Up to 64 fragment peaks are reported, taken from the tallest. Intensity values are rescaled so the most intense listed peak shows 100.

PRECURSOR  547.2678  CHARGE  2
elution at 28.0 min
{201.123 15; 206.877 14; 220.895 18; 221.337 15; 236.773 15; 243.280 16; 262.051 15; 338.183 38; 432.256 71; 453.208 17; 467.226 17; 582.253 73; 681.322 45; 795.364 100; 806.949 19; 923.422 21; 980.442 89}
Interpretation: LGQNVDEYR [secure]
Chemical formula: C46H72N14O17 | Monoisotopic mass: 1092.5200 Da | Error: +1.0 ppm | Explained intensity: 67% | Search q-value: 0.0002 | Precursor neutral mass: 1092.521 Da
Interpreted peaks: 338.18 -> y2, 453.21 -> y7-H2O++, 467.23 -> y3, 582.25 -> y4, 681.32 -> y5, 795.36 -> y6, 923.42 -> y7, 980.44 -> y8

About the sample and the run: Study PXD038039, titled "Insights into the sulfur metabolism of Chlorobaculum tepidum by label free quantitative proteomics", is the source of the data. The biological material was derived from Chlorobaculum tepidum TLS. The sample: material: extracellular sulfur globules; time: 20 hours post incubation. Proteins were cut into peptides with trypsin. Fragmentation technique: HCD.